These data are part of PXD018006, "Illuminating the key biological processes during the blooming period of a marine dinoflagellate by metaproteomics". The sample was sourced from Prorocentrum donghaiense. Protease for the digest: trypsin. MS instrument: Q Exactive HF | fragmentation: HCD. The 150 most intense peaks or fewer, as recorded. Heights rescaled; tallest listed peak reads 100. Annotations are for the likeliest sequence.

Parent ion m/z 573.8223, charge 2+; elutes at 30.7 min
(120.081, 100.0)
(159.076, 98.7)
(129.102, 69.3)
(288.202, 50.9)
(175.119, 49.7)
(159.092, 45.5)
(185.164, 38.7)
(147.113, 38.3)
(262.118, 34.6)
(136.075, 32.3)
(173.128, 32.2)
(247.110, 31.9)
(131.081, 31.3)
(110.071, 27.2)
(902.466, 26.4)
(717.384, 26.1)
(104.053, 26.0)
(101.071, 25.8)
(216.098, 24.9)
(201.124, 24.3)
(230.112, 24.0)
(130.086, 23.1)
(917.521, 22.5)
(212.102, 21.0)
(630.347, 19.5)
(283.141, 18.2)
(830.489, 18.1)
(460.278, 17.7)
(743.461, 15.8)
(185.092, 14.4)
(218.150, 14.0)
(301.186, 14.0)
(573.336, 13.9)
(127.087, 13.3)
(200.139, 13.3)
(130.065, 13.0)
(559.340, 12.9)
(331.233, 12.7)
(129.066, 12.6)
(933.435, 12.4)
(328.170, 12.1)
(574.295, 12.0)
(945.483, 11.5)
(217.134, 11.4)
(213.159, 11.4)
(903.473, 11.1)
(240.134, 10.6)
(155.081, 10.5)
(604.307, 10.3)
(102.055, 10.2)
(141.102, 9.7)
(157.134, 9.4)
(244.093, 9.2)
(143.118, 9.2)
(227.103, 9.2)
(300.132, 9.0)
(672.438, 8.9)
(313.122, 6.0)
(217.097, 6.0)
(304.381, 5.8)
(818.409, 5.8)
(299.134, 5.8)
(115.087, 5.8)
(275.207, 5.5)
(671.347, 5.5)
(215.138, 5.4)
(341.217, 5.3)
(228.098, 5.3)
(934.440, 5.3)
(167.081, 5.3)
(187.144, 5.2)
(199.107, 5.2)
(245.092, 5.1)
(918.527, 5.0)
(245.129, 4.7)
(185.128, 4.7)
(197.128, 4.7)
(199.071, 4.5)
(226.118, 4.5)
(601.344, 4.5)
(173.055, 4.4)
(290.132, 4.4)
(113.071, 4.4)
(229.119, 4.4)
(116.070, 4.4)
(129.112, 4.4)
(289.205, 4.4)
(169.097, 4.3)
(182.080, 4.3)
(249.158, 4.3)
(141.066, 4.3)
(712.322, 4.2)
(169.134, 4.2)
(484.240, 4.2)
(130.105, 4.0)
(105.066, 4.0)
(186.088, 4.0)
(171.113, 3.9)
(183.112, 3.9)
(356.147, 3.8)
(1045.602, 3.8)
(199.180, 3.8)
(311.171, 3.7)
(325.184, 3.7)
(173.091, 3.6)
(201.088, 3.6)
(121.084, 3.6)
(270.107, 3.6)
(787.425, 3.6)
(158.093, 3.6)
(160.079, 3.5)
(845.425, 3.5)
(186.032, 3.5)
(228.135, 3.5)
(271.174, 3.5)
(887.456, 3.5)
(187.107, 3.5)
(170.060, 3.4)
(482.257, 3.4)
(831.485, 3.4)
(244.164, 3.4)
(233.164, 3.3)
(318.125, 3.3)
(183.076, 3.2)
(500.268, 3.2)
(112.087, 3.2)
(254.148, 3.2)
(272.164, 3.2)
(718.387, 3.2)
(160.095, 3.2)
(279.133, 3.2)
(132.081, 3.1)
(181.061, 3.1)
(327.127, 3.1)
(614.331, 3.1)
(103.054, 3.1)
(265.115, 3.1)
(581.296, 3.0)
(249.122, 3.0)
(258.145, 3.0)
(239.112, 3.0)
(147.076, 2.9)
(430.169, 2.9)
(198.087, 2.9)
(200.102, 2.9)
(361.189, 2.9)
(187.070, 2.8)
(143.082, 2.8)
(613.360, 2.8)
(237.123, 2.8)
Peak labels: 147.11 [y1]; 218.15 [y2]; 331.23 [y3]; 460.28 [y4]; 559.34 [y5]; 672.44 [y6]; 743.46 [y7]; 830.49 [y8]; 917.52 [y9]; 1045.60 [y11]; 159.08 [b2]; 230.11 [b3]; 129.10 [y1-H2O]; 130.09 [y1-NH3]; 200.14 [y2-H2O]; 201.12 [y2-NH3]; 141.07 [b2-H2O]; 212.10 [b3-H2O]; 299.13 [b4-H2O]; 131.08 [a2]; 198.09 [internal GAS-H2O]; 216.10 [internal GAS]; 102.06 [E immonium]; 160.08 [b2+i]; 831.49 [y8+i]; 918.53 [y9+i]
Leading candidate: TGASSALVELAK (0.99)
Modified residues: none
Chemical formula: C49H87N13O18
Theoretical neutral mass: 1145.6292 Da
Explained intensity: 31%
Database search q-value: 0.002
Protein: Uncharacterized protein (PCOR1329_LOCUS36823, A0ABN9T960)
Location: 201-212
Precursor neutral mass: 1145.630 Da